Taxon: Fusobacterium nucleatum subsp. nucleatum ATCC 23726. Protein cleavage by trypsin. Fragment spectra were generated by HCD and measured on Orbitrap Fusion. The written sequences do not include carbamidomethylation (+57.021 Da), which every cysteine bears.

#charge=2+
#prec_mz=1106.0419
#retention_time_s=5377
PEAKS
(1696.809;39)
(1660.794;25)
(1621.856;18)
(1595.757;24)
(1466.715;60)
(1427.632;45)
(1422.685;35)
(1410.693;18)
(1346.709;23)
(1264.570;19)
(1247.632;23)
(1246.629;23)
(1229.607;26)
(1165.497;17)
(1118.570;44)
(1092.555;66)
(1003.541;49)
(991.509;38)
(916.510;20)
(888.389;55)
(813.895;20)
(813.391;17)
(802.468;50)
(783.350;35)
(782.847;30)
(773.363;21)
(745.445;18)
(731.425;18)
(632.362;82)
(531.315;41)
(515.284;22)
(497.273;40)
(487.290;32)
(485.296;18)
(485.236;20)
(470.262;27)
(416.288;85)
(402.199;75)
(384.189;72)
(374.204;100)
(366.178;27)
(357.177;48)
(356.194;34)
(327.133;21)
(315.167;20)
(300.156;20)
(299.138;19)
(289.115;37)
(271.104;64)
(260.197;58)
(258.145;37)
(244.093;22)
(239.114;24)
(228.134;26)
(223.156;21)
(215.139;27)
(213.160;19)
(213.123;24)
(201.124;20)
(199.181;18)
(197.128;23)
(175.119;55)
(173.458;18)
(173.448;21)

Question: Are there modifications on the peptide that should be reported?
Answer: No, there is none to report.

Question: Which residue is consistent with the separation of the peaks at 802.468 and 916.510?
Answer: The interval measures 114.042 and matches asparagine (N), residue mass 114.043.

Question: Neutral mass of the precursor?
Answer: Computed: 2210.069 Da. Method: (m/z − 1.00728) × 2.

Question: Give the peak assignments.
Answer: y2 +LK 260.197; y4 +GV 416.288; y5 +D 531.315; y6 +T 632.362; y7 +I 745.445; y8 +G 802.468; y9 +N 916.510; y10 +S 1003.541; y11 +D 1118.570; y12 +Q 1246.629; y14 +GY 1466.715; y15 +E 1595.757; y16 +T 1696.809; b4 289.115; b5 +L 402.199; b6 +L 515.284; y12-NH3 1229.607; b4-H2O 271.104; b5-H2O 384.189; b6-H2O 497.273; a5 374.204; a6 487.290; internal LT-H2O 197.128; internal VL 213.160; internal LT 215.139; internal QD 244.093; internal SGL 258.145; internal GSGL 315.167; y12 M+1 1247.632

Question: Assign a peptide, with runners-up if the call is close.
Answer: SGSGLLTEGYQDSNGITDGVLK 99%

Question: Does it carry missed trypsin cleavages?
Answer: No.